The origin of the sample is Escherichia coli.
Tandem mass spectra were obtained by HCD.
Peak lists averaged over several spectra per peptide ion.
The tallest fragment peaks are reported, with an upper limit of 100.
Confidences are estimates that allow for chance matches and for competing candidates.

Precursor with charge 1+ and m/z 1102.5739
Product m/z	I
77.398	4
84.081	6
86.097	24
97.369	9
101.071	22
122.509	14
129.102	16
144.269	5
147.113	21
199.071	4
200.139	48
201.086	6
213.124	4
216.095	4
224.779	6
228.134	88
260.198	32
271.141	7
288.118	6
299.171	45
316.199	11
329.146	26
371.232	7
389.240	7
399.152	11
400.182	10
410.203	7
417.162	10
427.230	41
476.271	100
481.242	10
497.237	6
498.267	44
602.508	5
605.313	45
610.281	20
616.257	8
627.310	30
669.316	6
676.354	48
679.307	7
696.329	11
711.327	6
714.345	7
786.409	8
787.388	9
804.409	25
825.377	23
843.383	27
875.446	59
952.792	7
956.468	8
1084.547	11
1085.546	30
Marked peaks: 84.081 imm(K-NH3), 86.097 imm(L/I), 101.071 imm(Q), 129.102 y1-H2O, 147.113 y1, 200.139 a2, 201.086 internal AE, 228.134 b2, 260.198 y2, 271.141 internal AQA, 288.118 internal AES, 299.171 b3, 329.146 internal QAE, 371.232 y3-H2O, 389.240 y3, 400.182 internal AQAE, 417.162 internal AESE, 427.230 b4, 476.271 y4, 481.242 b5-NH3, 498.267 b5, 605.313 y5, 610.281 b6-NH3, 627.310 b6, 676.354 y6, 696.329 b7-H2O, 714.345 b7, 787.388 y7-NH3, 804.409 y7, 825.377 b8-H2O, 843.383 b8, 875.446 y8, 956.468 b9, 1085.546 p-NH3
Top candidate: NIAQAESEIK
Assignment confidence: secure
Calculated monoisotopic mass: 1101.5666 Da
Share of listed intensity explained: 87%
Backbone bonds with an ion: 8 of 9